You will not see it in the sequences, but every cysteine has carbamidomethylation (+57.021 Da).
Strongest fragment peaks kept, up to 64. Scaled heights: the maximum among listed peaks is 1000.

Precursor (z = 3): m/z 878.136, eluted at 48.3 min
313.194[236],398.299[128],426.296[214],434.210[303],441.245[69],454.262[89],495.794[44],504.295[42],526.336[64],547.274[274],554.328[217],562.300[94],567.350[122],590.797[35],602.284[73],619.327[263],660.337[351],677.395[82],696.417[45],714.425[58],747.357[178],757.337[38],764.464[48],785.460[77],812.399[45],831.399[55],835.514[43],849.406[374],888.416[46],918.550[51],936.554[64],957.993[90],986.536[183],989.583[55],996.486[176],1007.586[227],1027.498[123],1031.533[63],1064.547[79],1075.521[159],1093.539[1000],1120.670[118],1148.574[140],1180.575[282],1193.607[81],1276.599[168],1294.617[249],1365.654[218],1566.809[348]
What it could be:
1) AGLALQPIATALFANSPFTEGKPNGF [99%]
Theoretical neutral mass: 2631.3697 Da; Matched intensity: 71%; Bonds covered: 16 of 25; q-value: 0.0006; Measured neutral mass: 2631.386 Da; Termini: one end was not made by the enzyme; Order not shown by the fragments: A1-A4, L5-Q6, P7-I8, T19-E20, P23-F26
Ions assigned:
mz,ion
313.19,b4
434.21,y4
526.34,a6
547.27,y10^2+
554.33,b6
562.30,y5
567.35,internal PIATAL
590.80,y11^2+
602.28,y6-NH3
619.33,y6
660.34,internal PFTEGK
764.46,b8
831.40,y8-H2O
835.51,b9
849.41,y8
918.55,b10-H2O
936.55,b10
989.58,b11-H2O
996.49,y9
1007.59,b11
1031.53,y20-NH3^2+
1075.52,y10-H2O
1093.54,y10
1120.67,b12
1180.58,y11
1276.60,y12-H2O
1294.62,y12
1365.65,y13

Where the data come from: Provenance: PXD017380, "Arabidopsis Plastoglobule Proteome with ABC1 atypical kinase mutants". Source organism: Arabidopsis thaliana. Sample details: strain: Col-0; time: 2.5 weeks growth; medium: soil, 16 hour photoperiod. Proteins were cut into peptides with trypsin. MS/MS acquired on Q Exactive.